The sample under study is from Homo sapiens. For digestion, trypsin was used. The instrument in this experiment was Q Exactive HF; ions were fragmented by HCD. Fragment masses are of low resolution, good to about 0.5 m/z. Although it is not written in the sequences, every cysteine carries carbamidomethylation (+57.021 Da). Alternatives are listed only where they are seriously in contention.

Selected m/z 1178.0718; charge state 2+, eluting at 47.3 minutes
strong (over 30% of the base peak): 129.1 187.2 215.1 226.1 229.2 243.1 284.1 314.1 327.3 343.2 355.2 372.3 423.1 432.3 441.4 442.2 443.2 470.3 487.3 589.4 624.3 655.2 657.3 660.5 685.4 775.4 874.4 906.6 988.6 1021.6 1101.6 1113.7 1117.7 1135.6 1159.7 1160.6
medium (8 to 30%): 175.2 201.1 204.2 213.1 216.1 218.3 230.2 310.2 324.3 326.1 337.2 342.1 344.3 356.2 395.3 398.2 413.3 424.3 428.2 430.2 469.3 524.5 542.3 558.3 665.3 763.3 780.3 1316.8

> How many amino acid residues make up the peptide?
A total of 23 residues.

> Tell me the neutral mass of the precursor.
In daltons, 2354.129, from (m/z − 1.00728) × 2.

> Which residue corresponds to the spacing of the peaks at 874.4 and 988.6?
Measured gap 114.2 versus residue mass 114.0: a match to asparagine (N).

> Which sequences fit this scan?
{"DVVENQPDAASQLNVDASGNLAK": 0.99}

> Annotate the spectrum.
215.1 is b2, 187.2 is a2, 775.4 is y8, 443.2 is b4, 1101.6 is y11, 660.5 is y7, 314.1 is b3, 589.4 is y6, 988.6 is y10, 874.4 is y9, 1021.6 is y20++ or b10-H2O, 129.1 is y1-H2O, 685.4 is b6, 201.1 is y2-NH3, 1316.8 is y13, 542.3 is y11-H2O++, 218.3 is y2, 428.2 is y4-NH3

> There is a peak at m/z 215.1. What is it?
m/z 215.1 is identified as b2, representing the first 2 residues (DV), charge 1+.

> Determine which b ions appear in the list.
b2, b3, b4 and b6.